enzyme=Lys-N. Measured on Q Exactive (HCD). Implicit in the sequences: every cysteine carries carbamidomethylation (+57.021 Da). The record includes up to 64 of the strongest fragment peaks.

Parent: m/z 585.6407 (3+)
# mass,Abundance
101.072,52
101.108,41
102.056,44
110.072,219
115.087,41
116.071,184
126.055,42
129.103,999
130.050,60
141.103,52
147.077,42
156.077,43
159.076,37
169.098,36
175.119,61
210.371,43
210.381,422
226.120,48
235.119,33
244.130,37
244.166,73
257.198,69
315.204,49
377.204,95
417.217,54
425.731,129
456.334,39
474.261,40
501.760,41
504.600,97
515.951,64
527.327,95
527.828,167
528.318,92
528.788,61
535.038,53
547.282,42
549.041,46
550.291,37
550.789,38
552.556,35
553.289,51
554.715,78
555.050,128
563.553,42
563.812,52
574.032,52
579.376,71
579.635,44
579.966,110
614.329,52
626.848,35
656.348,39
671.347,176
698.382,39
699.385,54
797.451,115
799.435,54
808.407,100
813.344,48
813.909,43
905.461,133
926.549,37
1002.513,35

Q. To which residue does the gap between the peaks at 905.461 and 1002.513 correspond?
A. The spacing comes out at 97.052. That corresponds to proline (P), residue mass 97.053.

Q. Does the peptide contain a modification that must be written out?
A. No modifications to list.

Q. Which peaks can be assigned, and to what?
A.
ion	m/z
y1 +P	116.071
y6	614.329
y7 +G	671.347
y8 +H	808.407
y9 +P	905.461
y10 +P	1002.513
y10²⁺	501.760
y11²⁺ +P	550.291
y14³⁺ +QRQ	504.600
y15²⁺ +D	813.909
b2 +KD	244.130
b5 +QRQ	656.348
b6²⁺ +P	377.204
b7²⁺ +P	425.731
b8²⁺ +P	474.261
b2-H2O	226.120
b7-NH3²⁺	417.217
a1	101.108
precursor-H2O³⁺	579.635
precursor-NH3³⁺	579.966
imm Q	101.072
imm H	110.072
y11²⁺+i	550.789

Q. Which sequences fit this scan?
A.
1) KDQRQPPPHGPRTGSP (prob. 99%)